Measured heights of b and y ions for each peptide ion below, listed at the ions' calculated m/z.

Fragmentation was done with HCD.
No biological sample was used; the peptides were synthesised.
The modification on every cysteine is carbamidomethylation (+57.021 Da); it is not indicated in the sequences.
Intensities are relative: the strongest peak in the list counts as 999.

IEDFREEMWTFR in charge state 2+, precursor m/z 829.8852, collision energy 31
175.119	130	y1
243.134	30	b2
322.187	40	y2
358.161	30	b3
423.235	30	y3
577.774	20	y8^2
609.314	30	y4
651.308	999	y9^2
661.330	20	b5
708.822	170	y10^2
740.355	80	y5
773.343	20	y11^2
790.373	20	b6
869.397	50	y6
919.416	50	b7
998.440	80	y7
1050.456	30	b8
1236.535	30	b9
1337.583	30	b10
1484.651	30	b11

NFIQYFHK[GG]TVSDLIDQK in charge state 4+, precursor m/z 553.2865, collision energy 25
147.113	100	y1
252.145	110	y4^2
262.119	460	b2
275.171	460	y2
308.687	100	y5^2
375.203	260	b3
390.198	659	y3
503.282	829	y4
532.260	350	b12^3
569.962	110	y13^3
607.649	180	b14^3
612.648	310	y14^3
616.366	190	y5
650.342	999	y15^3
699.373	320	y11^2
731.393	390	y6
772.907	260	y12^2
818.425	529	y7
854.428	579	b13^2
918.468	220	y14^2

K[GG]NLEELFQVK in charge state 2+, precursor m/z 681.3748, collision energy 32
147.113	340	y1
246.181	420	y2
357.188	190	b2
374.240	340	y3
421.224	20	b6^2
470.272	330	b3
494.759	30	b7^2
503.284	20	y8^2
521.308	529	y4
558.788	20	b8^2
599.315	170	b4
608.322	10	b9^2
634.392	360	y5
728.357	160	b5
763.435	490	y6
841.441	250	b6
892.477	789	y7
988.510	200	b7
1005.562	999	y8
1116.568	130	b8
1119.604	519	y9
1215.637	50	b9